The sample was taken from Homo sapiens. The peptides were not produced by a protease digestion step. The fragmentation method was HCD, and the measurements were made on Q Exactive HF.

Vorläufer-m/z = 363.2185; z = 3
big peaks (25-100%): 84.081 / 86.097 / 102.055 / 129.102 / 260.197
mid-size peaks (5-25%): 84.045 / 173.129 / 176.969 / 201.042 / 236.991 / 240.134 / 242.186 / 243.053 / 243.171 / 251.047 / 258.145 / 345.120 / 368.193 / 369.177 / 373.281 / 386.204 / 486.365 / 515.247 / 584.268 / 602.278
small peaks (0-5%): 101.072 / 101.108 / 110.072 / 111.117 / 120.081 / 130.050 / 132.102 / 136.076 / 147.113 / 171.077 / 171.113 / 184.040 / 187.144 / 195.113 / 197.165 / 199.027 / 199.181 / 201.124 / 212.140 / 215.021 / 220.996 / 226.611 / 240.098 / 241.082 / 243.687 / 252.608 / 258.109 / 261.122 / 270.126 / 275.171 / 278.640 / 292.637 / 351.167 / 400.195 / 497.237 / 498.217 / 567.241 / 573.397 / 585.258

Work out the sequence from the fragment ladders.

The precursor has m/z 363.2185 and charge 3+, which gives a neutral mass of 1086.634 Da.

y ions read from the C-terminal end; the starting point is water plus a proton (19.018):
y1 132.102: +113.084 = L/I
y2 260.197: +128.095 = K
y3 373.281: +113.084 = L/I
y4 486.365: +113.084 = L/I
y5 573.397: +87.032 = S
Spacing between the final y ion and MH+: 514.24 = a gap (residues unknown)

b ladder (N-terminus first), start = proton (1.007):
b2 258.145: +257.138 = tentatively E + K, or R + T, order unknown
b3 386.204: +128.059 = Q
b4 515.247: +129.043 = E
b5 602.278: +87.031 = S

Putting the steps together: <257.138>QESLLKL. This is not a full sequence. Any L could be I.

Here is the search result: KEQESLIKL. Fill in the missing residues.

- KE: calculated 257.138, observed 257.138
Total: 1086.628 Da calculated, 1086.634 Da from the precursor.

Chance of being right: 0.99
Peaks accounted for:
132.10 → y1
260.20 → y2
373.28 → y3
187.14 → y3²⁺
486.37 → y4
243.69 → y4²⁺
573.40 → y5
258.15 → b2
386.20 → b3
515.25 → b4
602.28 → b5
242.19 → y2-H2O
243.17 → y2-NH3
240.13 → b2-H2O
368.19 → b3-H2O
369.18 → b3-NH3
497.24 → b4-H2O
498.22 → b4-NH3
584.27 → b5-H2O
585.26 → b5-NH3
292.64 → b5-H2O²⁺
101.11 → a1
173.13 → internal-SL-CO
201.12 → internal-SL
240.10 → internal-EQ-H2O
258.11 → internal-EQ
84.05 → Imm-E-H2O
84.08 → Imm-K-NH3
86.10 → Imm-L/I
101.07 → Imm-Q
102.06 → Imm-E